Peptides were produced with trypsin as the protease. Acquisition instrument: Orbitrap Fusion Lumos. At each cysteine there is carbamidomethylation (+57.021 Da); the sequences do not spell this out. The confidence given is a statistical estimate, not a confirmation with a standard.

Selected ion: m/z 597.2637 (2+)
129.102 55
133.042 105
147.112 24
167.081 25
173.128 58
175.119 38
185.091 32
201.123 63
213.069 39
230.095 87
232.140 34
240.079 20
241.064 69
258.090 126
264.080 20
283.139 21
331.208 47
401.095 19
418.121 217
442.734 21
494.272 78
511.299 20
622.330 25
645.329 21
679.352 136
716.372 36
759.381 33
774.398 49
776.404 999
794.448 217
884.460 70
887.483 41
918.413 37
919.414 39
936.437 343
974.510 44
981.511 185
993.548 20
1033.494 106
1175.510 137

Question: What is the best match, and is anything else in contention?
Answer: CPCPGQYVGR
Confidence: 99%

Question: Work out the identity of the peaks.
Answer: 133.042 [a1+]; 175.119 [y1+]; 230.095 [a2+]; 232.140 [y2+]; 240.079 [b2-H2O+]; 258.090 [b2+]; 283.139 [PGQ internal]; 331.208 [y3+]; 418.121 [b3+]; 494.272 [y4+]; 622.330 [y5+]; 679.352 [y6+]; 759.381 [y7-NH3+]; 776.404 [y7+]; 919.414 [y8-NH3+]; 936.437 [y8+]; 1033.494 [y9+]